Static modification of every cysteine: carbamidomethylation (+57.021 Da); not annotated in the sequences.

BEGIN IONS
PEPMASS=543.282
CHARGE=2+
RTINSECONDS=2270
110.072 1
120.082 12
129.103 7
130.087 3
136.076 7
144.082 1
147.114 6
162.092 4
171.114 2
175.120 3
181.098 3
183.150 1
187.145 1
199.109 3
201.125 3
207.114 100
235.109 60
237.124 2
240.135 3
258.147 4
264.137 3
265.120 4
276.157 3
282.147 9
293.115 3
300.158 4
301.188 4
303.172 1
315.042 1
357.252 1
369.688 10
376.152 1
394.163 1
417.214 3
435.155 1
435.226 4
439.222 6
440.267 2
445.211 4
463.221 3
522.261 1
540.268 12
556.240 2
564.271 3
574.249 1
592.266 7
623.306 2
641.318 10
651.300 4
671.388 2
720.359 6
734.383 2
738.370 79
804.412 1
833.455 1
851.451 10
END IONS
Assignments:
147.114  y1 +K
276.157  y2 +E
439.222  y3 +Y
540.268  y4 +T
641.318  y5 +T
738.370  y6 +P
369.688  y6++
851.451  y7 +I
235.109  b2 +SF
129.103  y1-H2O
130.087  y1-NH3
258.147  y2-H2O
522.261  y4-H2O
623.306  y5-H2O
720.359  y6-H2O
207.114  a2
171.114  int(PT-CO)
181.098  int(PT-H2O)
199.109  int(PT)
237.124  int(TY-CO)
265.120  int(TY)
282.147  int(PTT-H2O)
293.115  int(YE)
300.158  int(PTT)
376.152  int(TYE-H2O)
394.163  int(TYE)
463.221  int(PTTY)
592.266  int(PTTYE)
120.082  F immonium
136.076  Y immonium
Ranked matches:
1. SFIPTTYEK	0.99
Modifications: none
Formula: C51H76N10O16
Cleavages seen: 7 of 8
Taxon: Homo sapiens

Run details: Sample from Homo sapiens. The fragments were produced by HCD.